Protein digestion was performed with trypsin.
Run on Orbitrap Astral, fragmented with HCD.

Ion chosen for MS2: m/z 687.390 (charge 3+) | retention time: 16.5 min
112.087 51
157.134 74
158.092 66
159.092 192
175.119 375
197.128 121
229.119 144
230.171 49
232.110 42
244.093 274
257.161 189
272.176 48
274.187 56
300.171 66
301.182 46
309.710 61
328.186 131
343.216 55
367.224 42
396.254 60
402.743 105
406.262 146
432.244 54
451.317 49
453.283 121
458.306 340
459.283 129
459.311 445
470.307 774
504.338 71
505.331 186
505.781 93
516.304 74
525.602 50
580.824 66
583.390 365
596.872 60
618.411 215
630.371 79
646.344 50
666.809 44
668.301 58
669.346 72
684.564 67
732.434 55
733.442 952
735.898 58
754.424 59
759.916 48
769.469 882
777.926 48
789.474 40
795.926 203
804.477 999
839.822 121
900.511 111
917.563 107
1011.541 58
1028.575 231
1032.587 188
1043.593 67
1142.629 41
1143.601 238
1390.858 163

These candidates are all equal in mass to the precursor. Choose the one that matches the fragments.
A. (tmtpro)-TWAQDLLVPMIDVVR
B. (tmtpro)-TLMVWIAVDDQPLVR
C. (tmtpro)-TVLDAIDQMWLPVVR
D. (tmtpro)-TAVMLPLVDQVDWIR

Best fit: C

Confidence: almost certain
What each peak is:
- 175.119: y1
- 274.187: y2
- 470.307: y4
- 583.390: y5
- 769.469: y6
- 900.511: y7
- 1028.575: y8
- 1143.601: y9
- 406.262: b1
- 505.331: b2
- 618.411: b3
- 733.442: b4
- 804.477: b5
- 917.563: b6
- 1032.587: b7
- 158.092: y1-NH3
- 257.161: y2-NH3
- 453.283: y4-NH3
- 1011.541: y8-NH3
- 1142.629: b8-H2O
- 197.128: internal PV
- 229.119: internal LD
- 244.093: internal DQ
- 272.176: internal WL-CO
- 300.171: internal WL
- 328.186: internal VLD
- 112.087: R-NH3 immonium
- 159.092: W immonium